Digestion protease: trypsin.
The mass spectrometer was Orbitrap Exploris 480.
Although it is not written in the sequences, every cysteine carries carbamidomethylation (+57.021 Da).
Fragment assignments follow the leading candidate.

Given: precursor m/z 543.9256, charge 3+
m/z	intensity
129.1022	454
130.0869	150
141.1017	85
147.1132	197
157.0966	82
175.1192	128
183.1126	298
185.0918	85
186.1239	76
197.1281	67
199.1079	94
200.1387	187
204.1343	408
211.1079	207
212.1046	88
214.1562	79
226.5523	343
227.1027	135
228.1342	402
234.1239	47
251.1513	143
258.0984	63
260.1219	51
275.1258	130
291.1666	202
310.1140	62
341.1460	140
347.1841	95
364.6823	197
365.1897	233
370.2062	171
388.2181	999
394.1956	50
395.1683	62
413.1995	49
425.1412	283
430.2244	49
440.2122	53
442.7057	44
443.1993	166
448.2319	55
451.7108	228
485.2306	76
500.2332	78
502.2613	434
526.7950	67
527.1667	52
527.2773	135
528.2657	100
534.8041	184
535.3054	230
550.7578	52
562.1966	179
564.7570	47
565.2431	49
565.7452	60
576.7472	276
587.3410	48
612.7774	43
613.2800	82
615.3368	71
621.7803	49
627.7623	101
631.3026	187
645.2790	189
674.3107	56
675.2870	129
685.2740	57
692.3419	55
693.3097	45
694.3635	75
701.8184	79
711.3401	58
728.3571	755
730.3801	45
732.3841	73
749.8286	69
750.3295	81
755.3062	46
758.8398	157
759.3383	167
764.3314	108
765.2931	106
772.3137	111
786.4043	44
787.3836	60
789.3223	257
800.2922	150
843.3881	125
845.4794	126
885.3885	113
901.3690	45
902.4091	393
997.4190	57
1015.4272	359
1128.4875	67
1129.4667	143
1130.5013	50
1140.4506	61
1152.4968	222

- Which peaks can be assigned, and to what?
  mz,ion
147.1132,y1 +K
204.1343,y2 +G
291.1666,y3 +S
388.2181,y4 +P
502.2613,y5 +N
631.3026,y6 +E
728.3571,y7 +P
364.6823,y7++
843.3881,y8 +D
1015.4272,y10 +GD
1152.4968,y11 +H
576.7472,y11++
645.2790,y12++ +H
701.8184,y13++ +L
758.8398,y14++ +N
228.1342,b2 +LN
615.3368,b5 +LHH
787.3836,b7 +GD
394.1956,b7++
902.4091,b8 +D
451.7108,b8++
500.2332,b9++ +P
564.7570,b10++ +E
621.7803,b11++ +N
129.1022,y1-H2O
130.0869,y1-NH3
186.1239,y2-H2O
370.2062,y4-H2O
485.2306,y5-NH3
711.3401,y7-NH3
997.4190,y10-H2O
693.3097,y13-NH3++
749.8286,y14-H2O++
750.3295,y14-NH3++
211.1079,b2-NH3
885.3885,b8-NH3
442.7057,b8-H2O++
443.1993,b8-NH3++
612.7774,b11-H2O++
200.1387,a2
587.3410,a5
157.0966,int PS-CO
185.0918,int PS
199.1079,int PE-CO
212.1046,int NP
227.1027,int PE
251.1513,int LH
275.1258,int HH
310.1140,int HGD
341.1460,int PEN
425.1412,int HGDD
759.3383,y14++ M+1

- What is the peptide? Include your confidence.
  LNLHHGDDPENPSGK - high

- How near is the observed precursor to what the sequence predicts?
  The deviation from the calculated m/z of 543.9254 is +0.4 ppm.

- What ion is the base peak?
  Ion y4 is the peak at m/z 388.2181: the last 4 residues (PSGK), charge 1+.